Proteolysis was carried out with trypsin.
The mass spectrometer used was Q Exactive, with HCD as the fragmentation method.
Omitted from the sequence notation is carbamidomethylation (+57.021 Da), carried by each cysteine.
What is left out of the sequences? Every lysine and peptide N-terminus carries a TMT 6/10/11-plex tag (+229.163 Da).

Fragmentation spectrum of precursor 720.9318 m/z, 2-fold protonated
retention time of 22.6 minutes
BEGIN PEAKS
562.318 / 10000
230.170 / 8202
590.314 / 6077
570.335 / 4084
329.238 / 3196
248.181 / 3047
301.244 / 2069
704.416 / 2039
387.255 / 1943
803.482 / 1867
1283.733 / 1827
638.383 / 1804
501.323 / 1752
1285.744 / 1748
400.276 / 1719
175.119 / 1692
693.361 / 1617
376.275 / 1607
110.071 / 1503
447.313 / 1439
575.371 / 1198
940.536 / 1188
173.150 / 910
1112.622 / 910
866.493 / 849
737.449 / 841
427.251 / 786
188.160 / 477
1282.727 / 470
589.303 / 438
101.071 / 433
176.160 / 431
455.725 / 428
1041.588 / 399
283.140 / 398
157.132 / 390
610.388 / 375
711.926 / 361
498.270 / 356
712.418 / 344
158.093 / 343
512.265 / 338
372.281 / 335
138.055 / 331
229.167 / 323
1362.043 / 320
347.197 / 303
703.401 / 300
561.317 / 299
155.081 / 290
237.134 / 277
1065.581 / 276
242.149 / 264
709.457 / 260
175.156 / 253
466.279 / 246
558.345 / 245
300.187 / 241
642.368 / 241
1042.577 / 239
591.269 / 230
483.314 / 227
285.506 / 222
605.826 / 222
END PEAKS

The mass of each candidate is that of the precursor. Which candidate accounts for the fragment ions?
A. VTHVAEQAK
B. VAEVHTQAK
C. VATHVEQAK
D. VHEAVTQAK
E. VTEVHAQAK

Candidate C. How many b and y ions does each candidate match? 9 for A, 9 for B, 15 for C, 7 for D and 7 for E.

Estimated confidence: confident
Fragment matches: 101.071 immonium Q | 110.071 immonium H | 230.170 intact tag | 301.244 a1 | 329.238 b1 | 372.281 a2 | 376.275 y1 | 400.276 b2 | 447.313 y2 | 483.314 b3-H2O | 501.323 b3 | 558.345 y3-NH3 | 575.371 y3 | 610.388 a4 | 638.383 b4 | 704.416 y4 | 709.457 a5 | 711.926 parent-H2O²⁺ | 712.418 parent-NH3²⁺ | 737.449 b5 | 803.482 y5 | 866.493 b6 | 940.536 y6 | 1041.588 y7 | 1065.581 b8 | 1112.622 y8